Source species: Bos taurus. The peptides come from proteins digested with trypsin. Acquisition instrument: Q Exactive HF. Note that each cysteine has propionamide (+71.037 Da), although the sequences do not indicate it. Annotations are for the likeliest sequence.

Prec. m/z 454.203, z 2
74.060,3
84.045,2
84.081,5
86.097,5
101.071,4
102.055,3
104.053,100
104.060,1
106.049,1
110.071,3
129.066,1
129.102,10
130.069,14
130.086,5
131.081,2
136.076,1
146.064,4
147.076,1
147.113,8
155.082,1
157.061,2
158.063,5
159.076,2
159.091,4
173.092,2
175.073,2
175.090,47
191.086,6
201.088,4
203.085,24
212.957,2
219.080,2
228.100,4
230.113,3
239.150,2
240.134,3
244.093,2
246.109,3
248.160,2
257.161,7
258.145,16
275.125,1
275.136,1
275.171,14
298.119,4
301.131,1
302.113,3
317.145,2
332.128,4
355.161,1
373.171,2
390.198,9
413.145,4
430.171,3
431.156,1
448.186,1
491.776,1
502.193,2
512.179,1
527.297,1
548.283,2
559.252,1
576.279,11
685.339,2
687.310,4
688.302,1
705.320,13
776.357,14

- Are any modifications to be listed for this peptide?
  Modifications to report: none.

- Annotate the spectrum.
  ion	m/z
y1 +K	147.113
y2 +Q	275.171
y3 +D	390.198
y4 +W	576.279
y5 +E	705.320
y6 +A	776.357
b2 +MA	203.085
b3 +E	332.128
y1-H2O	129.102
y1-NH3	130.086
y2-H2O	257.161
y2-NH3	258.145
y3-NH3	373.171
y4-NH3	559.252
y5-H2O	687.310
a2	175.090
int. AE-CO	173.092
int. AE	201.088
int. DQ	244.093
int. WD	302.113
int. EWD-H2O	413.145
int. WDQ	430.171
int. EWD	431.156
int. AEWD	502.193
immonium E-H2O	84.045
immonium K-NH3	84.081
immonium Q	101.071
immonium E	102.055
immonium M	104.053
immonium W	159.091

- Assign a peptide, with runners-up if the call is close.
  MAEWDQK (99%)

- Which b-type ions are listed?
  b2 and b3.

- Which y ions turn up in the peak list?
  y1, y2, y3, y4, y5 and y6.

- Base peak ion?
  Ion: immonium M. m/z: 104.053. Corresponds to the immonium ion of methionine.

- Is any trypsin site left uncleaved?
  Missed sites: 0.